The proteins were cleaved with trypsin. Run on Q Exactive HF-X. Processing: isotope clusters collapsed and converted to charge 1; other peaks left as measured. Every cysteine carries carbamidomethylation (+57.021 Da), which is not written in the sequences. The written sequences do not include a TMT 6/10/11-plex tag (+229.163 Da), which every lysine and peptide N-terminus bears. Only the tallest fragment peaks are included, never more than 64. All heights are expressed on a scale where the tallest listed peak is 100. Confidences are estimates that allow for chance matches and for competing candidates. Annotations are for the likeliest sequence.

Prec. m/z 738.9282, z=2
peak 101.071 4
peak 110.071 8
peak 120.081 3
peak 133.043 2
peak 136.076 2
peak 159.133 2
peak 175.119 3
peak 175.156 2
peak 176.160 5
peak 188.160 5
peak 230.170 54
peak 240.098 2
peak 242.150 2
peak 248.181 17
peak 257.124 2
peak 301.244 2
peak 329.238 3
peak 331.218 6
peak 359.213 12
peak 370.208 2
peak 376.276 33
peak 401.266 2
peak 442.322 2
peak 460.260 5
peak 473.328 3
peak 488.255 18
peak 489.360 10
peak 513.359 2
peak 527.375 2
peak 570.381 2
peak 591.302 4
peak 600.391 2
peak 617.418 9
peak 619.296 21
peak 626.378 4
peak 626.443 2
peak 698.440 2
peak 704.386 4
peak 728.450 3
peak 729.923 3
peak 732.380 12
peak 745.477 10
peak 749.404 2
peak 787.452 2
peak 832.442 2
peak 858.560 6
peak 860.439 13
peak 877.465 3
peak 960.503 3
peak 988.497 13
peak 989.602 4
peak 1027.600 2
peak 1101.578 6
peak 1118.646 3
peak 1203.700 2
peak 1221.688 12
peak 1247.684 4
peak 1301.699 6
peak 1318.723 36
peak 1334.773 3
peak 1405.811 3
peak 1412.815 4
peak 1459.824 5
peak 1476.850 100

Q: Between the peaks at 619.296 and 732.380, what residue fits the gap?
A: The match is leucine or isoleucine (L/I): gap 113.084, residue mass 113.084.

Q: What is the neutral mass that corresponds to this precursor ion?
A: Take the m/z, subtract 1.00728, multiply what remains by 2, and you get 1475.842 Da.

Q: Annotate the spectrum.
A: {"imm(Q)": 101.071, "intact tag": 230.170, "a1+": 331.218, "b1+": 359.213, "int. IQQ": 370.208, "y1+": 376.276, "a2+": 460.260, "b2+": 488.255, "y2+": 489.360, "a3+": 591.302, "y3-NH3+": 600.391, "y3+": 617.418, "b3+": 619.296, "a4+": 704.386, "y4-NH3+": 728.450, "precursor-H2O++": 729.923, "b4+": 732.380, "y4+": 745.477, "a5+": 832.442, "y5+": 858.560, "b5+": 860.439, "a6+": 960.503, "b6+": 988.497, "y6+": 989.602, "b7+": 1101.578, "y7+": 1118.646, "precursor+": 1476.850}

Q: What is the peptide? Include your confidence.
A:
1. EEMIQQIK [very high]